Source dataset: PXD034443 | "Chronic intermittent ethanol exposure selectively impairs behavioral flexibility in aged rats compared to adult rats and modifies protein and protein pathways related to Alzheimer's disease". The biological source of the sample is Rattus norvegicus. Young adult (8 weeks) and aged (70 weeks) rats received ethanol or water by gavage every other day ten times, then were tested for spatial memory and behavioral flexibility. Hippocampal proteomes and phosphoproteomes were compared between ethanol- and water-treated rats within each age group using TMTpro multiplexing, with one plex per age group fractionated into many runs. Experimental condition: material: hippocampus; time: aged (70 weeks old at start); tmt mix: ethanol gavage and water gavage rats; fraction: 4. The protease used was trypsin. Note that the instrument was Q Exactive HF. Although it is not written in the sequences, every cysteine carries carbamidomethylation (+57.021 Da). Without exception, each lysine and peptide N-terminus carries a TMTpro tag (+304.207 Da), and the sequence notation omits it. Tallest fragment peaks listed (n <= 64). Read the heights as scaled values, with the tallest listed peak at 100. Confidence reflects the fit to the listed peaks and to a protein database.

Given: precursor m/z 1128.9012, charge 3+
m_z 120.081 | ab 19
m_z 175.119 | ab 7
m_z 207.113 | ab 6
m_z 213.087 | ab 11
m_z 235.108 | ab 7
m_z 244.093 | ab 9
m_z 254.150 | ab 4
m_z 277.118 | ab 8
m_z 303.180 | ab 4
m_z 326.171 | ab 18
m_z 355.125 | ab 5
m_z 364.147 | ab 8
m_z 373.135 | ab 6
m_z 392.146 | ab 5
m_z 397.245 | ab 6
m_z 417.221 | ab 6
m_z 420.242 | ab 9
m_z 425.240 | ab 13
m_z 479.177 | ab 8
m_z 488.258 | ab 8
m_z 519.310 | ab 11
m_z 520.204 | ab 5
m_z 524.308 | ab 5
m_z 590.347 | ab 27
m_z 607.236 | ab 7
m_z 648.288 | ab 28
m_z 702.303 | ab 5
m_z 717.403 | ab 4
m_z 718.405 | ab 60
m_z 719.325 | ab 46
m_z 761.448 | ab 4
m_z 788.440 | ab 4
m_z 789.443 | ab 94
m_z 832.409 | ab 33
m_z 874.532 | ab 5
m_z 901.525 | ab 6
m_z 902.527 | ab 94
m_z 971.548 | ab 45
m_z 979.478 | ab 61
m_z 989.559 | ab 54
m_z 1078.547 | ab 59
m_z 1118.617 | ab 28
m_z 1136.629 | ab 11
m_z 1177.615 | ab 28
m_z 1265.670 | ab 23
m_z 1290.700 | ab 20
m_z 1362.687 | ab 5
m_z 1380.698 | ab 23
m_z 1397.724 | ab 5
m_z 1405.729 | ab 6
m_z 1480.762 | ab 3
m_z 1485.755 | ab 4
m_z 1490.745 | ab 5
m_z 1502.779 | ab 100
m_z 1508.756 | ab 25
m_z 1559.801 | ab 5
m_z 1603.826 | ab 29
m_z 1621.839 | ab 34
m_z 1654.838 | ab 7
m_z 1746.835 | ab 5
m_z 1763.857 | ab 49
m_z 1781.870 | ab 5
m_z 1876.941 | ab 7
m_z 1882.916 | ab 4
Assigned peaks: y13 1502.78, b5 789.44, b6 902.53, y8 979.48, b4 718.41, y9 1078.55, b7 989.56, y15 1763.86, y6 719.33, b7-H2O 971.55, b12 1621.84, y7 832.41, y14 1603.83, y10 1177.62, b8-H2O 1118.62, y5 648.29, b3 590.35, b11 1508.76, b9 1265.67, b10 1380.70, y11 1290.70, imm F 120.08, int(PDL) 326.17, int(PDLV) 425.24, int(PD) 213.09, b2 519.31, b8 1136.63, b1 420.24, int(DQ) 244.09, int(SFE) 364.15, y4 488.26, int(SFED) 479.18, int(FE) 277.12, y16 1876.94, y1 175.12, int(SF) 235.11, y12 1405.73, y3 417.22, int(EDQ) 373.14, int(SF-CO) 207.11, int(FEDQ) 520.20, int(FED) 392.15, b13 1781.87, a6 874.53, y15-NH3 1746.84, b11-H2O 1490.75, int(PDLVV) 524.31, int(EDQ-H2O) 355.13, b10-H2O 1362.69, y6-NH3 702.30, y13-NH3 1485.76, y2 303.18, b14 1882.92, a5 761.45, a11 1480.76
ID: DVAQALSFEDQICTPDLVVFLACANQR
Match confidence: 0.99
PTMs: only the fixed ones
Formula: C141[13C]7H235N37[15N]2O47S2
Calculated monoisotopic mass: 3383.6815 Da
Precursor error: +0.1 ppm
Matched intensity: 96%
Backbone bonds with an ion: 26 of 26
Protein match: Adenylate kinase 5 (Ak5, A0A8I6GL77)
Protein's organism: Rattus norvegicus
Precursor neutral mass: 3383.682 Da
Order taken from the database: none